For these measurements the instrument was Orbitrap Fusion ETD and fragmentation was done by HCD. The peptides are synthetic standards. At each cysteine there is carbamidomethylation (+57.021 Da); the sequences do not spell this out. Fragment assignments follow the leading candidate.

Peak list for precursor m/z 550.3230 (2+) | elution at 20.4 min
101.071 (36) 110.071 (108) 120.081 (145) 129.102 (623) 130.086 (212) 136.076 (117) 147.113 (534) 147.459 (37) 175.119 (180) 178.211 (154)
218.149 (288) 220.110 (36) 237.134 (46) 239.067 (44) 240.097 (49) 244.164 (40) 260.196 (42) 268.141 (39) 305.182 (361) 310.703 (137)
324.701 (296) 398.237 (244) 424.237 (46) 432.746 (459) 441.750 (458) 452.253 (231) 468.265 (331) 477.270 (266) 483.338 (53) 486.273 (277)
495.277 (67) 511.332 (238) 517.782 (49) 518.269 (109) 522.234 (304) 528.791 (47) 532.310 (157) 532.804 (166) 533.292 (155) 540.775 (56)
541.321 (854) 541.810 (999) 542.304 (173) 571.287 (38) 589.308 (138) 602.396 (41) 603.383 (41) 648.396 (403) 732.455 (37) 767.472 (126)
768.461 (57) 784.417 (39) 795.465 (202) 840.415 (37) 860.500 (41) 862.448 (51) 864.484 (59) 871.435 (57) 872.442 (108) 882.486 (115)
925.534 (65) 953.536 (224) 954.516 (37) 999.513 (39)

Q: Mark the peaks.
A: 147.113 (y1 +K), 218.149 (y2 +A), 305.182 (y3 +S), 452.253 (y4 +F), 589.308 (y5 +H), 511.332 (b4), 648.396 (b5 +H), 324.701 (b5²⁺), 795.465 (b6 +F), 882.486 (b7 +S), 441.750 (b7²⁺), 953.536 (b8 +A), 477.270 (b8²⁺), 129.102 (y1-H2O), 130.086 (y1-NH3), 571.287 (y5-H2O), 268.141 (b2-NH3), 864.484 (b7-H2O), 432.746 (b7-H2O²⁺), 468.265 (b8-H2O²⁺), 101.071 (a1), 483.338 (a4), 767.472 (a6), 925.534 (a8), 541.321 (precursor-H2O²⁺), 541.810 (precursor-NH3²⁺), 110.071 (imm H), 120.081 (imm F), 542.304 (precursor-NH3²⁺+i)

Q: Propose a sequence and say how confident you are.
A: QRLIHFSAK (0.98)